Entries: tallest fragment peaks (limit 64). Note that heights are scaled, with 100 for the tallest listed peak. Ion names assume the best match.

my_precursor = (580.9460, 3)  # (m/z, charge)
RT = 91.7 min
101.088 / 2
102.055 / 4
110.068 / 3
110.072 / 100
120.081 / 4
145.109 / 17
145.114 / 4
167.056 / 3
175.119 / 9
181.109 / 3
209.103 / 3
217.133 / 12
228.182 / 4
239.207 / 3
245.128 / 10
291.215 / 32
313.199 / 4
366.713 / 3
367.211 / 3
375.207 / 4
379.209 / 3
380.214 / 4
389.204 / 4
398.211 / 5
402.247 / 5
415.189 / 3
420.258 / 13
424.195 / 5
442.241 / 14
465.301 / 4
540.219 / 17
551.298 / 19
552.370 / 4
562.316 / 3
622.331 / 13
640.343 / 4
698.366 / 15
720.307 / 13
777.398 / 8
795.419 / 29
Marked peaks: 291.22 [y1 +K[iTRAQ4plex]], 420.26 [y2 +E], 551.30 [y3 +M], 698.37 [y4 +F], 795.42 [y5 +P], 398.21 [y5++], 540.22 [b3 +[iTRAQ4plex]-S[Phospho]VE], 402.25 [y2-H2O], 313.20 [b2-H3PO4], 442.24 [b3-H3PO4], 640.34 [b5-H3PO4], 720.31 [b5-H2O], 777.40 [b6-H3PO4], 389.20 [b6-H3PO4++], 181.11 [internal HA-CO], 209.10 [internal HA], 217.13 [internal PF-CO], 245.13 [internal PF], 102.06 [Imm-E], 110.07 [Imm-H], 120.08 [Imm-F], 145.11 [whole tag]
Hits:
#1 [iTRAQ4plex]-S[Phospho]VEPTHAPFMEK[iTRAQ4plex] (99%)
Modifications: an iTRAQ 4-plex tag on the N-terminus, phosphorylation on S1 and an iTRAQ 4-plex tag on K12 | Theoretical neutral mass: 1739.8197 Da | Backbone bonds with an ion: 6 of 11 | Protein's organism: Mus musculus | Neutral mass: 1739.816 Da

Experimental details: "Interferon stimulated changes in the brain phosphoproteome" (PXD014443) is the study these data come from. In terms of species, the sample is from Mus musculus. The proteins had been digested by trypsin. The spectra were recorded on Q Exactive.